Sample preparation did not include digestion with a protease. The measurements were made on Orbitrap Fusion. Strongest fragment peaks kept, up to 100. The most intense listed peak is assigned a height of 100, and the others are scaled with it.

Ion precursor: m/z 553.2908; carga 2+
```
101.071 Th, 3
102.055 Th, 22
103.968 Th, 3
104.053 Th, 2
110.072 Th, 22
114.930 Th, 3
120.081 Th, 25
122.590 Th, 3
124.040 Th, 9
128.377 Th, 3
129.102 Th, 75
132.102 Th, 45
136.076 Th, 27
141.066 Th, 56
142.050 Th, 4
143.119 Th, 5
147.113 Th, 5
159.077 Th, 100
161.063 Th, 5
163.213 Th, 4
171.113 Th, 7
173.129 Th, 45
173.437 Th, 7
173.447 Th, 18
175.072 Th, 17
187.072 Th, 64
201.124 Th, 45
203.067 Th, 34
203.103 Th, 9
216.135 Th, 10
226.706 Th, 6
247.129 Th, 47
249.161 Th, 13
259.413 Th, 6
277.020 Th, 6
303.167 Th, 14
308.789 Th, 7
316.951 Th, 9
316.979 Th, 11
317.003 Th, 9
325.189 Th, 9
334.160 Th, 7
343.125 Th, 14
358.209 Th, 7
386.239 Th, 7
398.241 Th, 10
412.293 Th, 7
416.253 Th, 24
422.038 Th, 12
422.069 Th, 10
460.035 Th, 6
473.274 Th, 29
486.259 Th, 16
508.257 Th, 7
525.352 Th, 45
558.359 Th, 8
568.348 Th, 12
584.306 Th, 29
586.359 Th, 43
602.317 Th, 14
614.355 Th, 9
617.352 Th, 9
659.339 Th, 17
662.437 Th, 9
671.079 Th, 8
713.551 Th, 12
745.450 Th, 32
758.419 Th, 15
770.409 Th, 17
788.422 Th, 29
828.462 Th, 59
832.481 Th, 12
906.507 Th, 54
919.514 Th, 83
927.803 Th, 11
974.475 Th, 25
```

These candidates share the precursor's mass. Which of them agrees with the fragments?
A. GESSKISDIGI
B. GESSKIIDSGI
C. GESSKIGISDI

C

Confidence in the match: 99%
Assignments: 132.102 = y1 | 247.129 = y2 | 334.160 = y3 | 617.352 = y6 | 745.450 = y7 | 832.481 = y8 | 919.514 = y9 | 187.072 = b2 | 602.317 = b6 | 659.339 = b7 | 974.475 = b10 | 486.259 = y5-H2O | 343.125 = b4-H2O | 584.306 = b6-H2O | 159.077 = a2 | 303.167 = int. SSK | 386.239 = int. SKIG | 412.293 = int. KIGI | 416.253 = int. SSKI | 102.055 = imm E